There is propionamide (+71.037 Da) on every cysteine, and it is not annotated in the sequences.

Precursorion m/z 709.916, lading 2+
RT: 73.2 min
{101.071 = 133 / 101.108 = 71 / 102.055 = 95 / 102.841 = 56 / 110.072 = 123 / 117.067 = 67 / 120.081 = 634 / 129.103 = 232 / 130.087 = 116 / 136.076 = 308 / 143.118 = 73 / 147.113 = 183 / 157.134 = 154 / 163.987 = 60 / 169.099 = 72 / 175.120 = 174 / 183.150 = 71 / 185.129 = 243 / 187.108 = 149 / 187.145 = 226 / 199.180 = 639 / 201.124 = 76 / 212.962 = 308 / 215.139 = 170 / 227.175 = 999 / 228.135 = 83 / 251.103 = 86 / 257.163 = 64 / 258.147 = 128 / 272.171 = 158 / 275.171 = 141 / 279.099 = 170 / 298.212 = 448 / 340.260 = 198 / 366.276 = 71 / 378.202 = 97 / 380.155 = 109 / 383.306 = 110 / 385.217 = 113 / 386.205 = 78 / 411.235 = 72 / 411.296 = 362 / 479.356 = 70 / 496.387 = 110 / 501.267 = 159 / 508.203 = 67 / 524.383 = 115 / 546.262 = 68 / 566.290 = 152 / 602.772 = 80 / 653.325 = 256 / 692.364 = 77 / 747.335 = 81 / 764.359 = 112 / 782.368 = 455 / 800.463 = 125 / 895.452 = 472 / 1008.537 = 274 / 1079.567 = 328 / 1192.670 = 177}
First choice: LLIALLESYQQK
Conf.: 0.99
PTMs: none; Theoretical neutral mass: 1417.8181 Da; Bonds covered: 9 of 11; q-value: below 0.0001; Protein's organism: Bos taurus; Residues whose order the peaks leave open: Y9-Q10
Peaks accounted for:
101.071,imm. Q
101.108,imm. K
102.055,imm. E
129.103,y1-H2O
130.087,y1-NH3
136.076,imm. Y
147.113,y1
157.134,int IA-CO
185.129,int IA
199.180,a2
227.175,b2
251.103,int SY
257.163,y2-H2O
258.147,y2-NH3
275.171,y2
298.212,int LIA
340.260,b3
385.217,y3-H2O
386.205,y3-NH3
411.296,b4
496.387,a5
508.203,int ESYQ
524.383,b5
566.290,y4
653.325,y5
764.359,y6-H2O
782.368,y6
895.452,y7
1008.537,y8
1079.567,y9

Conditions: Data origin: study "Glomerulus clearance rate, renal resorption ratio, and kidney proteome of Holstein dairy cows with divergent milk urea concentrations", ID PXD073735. Biological source: Bos taurus. Sample details: strain: German Holstein; material: kidney cortex and medulla; medium: total mixed ration, 15% crude protein. The digestion used trypsin. Spectra from Q Exactive HF.